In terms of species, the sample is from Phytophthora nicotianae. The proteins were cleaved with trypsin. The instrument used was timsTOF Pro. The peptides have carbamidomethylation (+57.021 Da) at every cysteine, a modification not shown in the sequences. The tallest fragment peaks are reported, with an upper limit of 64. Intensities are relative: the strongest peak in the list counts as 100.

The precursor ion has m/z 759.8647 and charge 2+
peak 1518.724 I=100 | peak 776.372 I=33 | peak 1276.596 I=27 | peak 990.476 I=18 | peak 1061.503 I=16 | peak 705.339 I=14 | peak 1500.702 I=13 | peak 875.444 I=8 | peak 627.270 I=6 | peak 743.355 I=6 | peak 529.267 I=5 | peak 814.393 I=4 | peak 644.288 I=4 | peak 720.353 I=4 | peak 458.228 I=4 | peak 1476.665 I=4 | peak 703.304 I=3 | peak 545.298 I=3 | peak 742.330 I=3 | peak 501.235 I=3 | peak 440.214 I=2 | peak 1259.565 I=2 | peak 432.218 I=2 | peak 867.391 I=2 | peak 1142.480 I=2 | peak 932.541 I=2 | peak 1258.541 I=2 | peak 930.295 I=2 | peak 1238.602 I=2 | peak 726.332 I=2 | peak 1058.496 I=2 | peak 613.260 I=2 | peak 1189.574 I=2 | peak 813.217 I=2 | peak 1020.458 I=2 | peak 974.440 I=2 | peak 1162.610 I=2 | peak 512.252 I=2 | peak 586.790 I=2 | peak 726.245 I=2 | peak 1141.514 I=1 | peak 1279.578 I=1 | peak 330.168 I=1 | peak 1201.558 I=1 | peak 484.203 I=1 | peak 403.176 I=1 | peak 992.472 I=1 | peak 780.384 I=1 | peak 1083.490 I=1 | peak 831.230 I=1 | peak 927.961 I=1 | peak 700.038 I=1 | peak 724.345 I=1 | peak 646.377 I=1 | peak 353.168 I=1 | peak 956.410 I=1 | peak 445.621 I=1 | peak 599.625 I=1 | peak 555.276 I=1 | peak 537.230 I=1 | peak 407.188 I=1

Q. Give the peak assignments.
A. 432.218 -> y4 | 545.298 -> y5 +I | 705.339 -> y6 +C | 776.372 -> y7 +A | 875.444 -> y8 +V | 990.476 -> y9 +D | 1061.503 -> y10 +A | 1189.574 -> y11 +Q | 1276.596 -> y12 +S | 330.168 -> b3 +LES | 458.228 -> b4 +Q | 529.267 -> b5 +A | 644.288 -> b6 +D | 743.355 -> b7 +V | 814.393 -> b8 +A | 974.440 -> b9 +C | 1259.565 -> y12-NH3 | 440.214 -> b4-H2O | 627.270 -> b6-NH3 | 726.332 -> b7-NH3 | 956.410 -> b9-H2O | 1518.724 -> parent

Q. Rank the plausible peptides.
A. LESQADVACIDAAR
ID confidence: firm, 99%
Other candidates: none

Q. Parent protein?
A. Bromo domain-containing protein (AM588_10005688, A0A0W8DCW9), residues 920 to 933 (shared; other genes: 6).

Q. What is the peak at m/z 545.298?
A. m/z: 545.298 | Ion: y5 | Description: the last 5 residues (IDAAR), charge 1+

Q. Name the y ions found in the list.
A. y4, y5, y6, y7, y8, y9, y10, y11 and y12.